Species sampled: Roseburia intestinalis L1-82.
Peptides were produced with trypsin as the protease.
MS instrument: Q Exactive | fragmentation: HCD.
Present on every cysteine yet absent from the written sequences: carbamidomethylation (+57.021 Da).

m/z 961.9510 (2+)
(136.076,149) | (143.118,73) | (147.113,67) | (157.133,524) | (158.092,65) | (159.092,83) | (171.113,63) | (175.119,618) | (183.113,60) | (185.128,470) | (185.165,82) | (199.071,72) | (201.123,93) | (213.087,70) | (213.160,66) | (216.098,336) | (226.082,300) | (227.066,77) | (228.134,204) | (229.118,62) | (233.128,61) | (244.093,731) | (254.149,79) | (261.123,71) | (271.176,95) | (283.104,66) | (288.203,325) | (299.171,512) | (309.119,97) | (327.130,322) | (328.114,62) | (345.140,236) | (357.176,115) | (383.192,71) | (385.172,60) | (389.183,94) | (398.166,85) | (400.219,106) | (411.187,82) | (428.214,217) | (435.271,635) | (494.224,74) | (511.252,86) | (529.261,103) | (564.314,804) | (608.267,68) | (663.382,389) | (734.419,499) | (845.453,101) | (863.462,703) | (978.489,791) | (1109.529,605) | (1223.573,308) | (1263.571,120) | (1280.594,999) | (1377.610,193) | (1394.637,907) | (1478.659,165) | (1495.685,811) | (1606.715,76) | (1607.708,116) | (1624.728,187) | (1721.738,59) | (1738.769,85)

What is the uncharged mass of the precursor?
From (m/z − 1.00728) × 2 we get 1921.887 Da.

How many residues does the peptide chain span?
Residues: 17.

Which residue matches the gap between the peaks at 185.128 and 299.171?
Here the gap is 114.043, a match for asparagine (N) with its residue mass of 114.043.

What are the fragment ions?
  175.12 y1 +R
  288.20 y2 +L
  435.27 y3 +F
  564.31 y4 +E
  663.38 y5 +V
  734.42 y6 +A
  863.46 y7 +E
  978.49 y8 +D
  1109.53 y9 +M
  1223.57 y10 +N
  1280.59 y11 +G
  1394.64 y12 +N
  1495.69 y13 +T
  1624.73 y14 +E
  1738.77 y15 +N
  185.13 b2 +AL
  299.17 b3 +N
  428.21 b4 +E
  529.26 b5 +T
  158.09 y1-NH3
  845.45 y7-H2O
  1263.57 y11-NH3
  1377.61 y12-NH3
  1478.66 y13-NH3
  1606.72 y14-H2O
  1607.71 y14-NH3
  1721.74 y15-NH3
  411.19 b4-NH3
  511.25 b5-H2O
  157.13 a2
  271.18 a3
  400.22 a4
  143.12 internal-AV-CO
  171.11 internal-AV
  201.12 internal-VE-CO
  216.10 internal-TN
  226.08 internal-NE-H2O
  228.13 internal-LN
  229.12 internal-VE
  244.09 internal-NE
  327.13 internal-NET-H2O
  345.14 internal-NET
  357.18 internal-LNE

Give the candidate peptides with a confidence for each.
ALNETNGNMDEAVEFLR (prob. 99%)

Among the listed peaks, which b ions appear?
b2, b3, b4 and b5.

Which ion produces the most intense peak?
m/z 1280.594 = y11; the last 11 residues (GNMDEAVEFLR), charge 1+.